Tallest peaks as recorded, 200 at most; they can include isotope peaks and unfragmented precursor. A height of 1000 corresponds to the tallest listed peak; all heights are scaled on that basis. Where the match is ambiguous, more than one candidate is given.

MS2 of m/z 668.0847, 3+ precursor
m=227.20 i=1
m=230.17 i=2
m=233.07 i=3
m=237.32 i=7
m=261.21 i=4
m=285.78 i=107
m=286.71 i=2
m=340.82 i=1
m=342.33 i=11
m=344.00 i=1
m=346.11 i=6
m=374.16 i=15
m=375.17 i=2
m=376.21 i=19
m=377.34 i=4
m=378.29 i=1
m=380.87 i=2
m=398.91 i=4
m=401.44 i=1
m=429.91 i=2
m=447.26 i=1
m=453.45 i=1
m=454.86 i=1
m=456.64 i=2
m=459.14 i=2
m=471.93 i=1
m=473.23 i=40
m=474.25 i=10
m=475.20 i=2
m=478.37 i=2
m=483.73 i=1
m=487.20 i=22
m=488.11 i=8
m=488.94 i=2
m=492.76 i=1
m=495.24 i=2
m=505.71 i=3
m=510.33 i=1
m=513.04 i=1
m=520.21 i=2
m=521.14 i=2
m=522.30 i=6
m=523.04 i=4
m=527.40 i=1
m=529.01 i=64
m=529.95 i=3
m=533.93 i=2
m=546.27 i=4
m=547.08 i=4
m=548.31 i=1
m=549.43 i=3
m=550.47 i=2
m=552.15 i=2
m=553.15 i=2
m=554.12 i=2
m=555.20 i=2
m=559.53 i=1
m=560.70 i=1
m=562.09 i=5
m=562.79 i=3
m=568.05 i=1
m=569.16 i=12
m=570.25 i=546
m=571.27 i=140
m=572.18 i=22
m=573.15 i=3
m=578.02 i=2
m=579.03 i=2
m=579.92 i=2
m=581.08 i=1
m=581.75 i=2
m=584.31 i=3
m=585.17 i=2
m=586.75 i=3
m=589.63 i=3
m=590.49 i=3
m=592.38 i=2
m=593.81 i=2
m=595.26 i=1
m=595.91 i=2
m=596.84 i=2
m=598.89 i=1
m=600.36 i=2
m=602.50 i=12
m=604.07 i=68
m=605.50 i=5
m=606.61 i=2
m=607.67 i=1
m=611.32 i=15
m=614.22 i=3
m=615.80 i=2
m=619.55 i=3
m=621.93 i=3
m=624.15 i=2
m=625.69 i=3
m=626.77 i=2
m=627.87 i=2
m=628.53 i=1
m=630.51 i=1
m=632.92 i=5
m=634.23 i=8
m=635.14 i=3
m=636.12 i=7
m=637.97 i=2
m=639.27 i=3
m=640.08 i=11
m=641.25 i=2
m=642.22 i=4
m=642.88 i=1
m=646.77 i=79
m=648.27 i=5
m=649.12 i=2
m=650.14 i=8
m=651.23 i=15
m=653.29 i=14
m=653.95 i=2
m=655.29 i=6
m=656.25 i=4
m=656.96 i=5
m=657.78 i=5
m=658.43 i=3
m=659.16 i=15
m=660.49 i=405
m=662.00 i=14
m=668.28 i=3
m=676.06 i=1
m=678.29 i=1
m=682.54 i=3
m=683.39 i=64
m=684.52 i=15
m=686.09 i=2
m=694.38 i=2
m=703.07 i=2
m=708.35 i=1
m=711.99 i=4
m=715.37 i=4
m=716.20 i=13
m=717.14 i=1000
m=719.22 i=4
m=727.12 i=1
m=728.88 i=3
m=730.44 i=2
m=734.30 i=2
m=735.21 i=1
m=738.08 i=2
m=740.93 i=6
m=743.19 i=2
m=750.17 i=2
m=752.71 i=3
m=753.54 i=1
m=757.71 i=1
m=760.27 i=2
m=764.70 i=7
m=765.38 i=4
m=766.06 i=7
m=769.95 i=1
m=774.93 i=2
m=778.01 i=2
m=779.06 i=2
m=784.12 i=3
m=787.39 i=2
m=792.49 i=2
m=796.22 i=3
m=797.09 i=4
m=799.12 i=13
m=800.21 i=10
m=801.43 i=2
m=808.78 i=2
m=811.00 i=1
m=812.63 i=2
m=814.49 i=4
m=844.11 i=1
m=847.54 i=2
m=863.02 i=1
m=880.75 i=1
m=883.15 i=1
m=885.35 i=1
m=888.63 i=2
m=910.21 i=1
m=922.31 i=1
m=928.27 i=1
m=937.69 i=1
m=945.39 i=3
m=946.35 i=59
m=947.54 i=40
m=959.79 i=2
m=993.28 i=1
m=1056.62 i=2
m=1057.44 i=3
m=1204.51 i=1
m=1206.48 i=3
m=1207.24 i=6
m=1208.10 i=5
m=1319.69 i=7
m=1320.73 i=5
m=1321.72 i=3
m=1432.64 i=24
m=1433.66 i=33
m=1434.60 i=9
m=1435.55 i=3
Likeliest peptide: (+229.16)-LTELLFPYILPPK(+229.16) (confidence 99%)
PTMs: a TMT 6/10/11-plex tag on the N-terminus and a TMT 6/10/11-plex tag on K13
Calculated mass: 2001.2320 Da
Explained intensity: 76%
Bonds covered: 5 of 12
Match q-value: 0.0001
Source protein: Sorting nexin-14 (Snx14, Q8BHY8)
Location: 274-286
Species: Mus musculus
Matched peaks: 285.78: y3(2+), 473.23: y2, 474.25: y2+i, 529.01: y7(2+), 570.25: y3, 571.27: y3+i, 604.07: b8(2+), 660.49: b9(2+), 683.39: y4, 684.52: y4+i, 717.14: b10(2+), 946.35: b6, 947.54: b6+i, 1432.64: b10

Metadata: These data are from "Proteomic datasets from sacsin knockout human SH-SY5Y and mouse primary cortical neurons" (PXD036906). Organism of origin: Mus musculus. The sample was digested using trypsin. Fragmentation technique: CID. Fragment masses are of low resolution, good to about 0.5 m/z.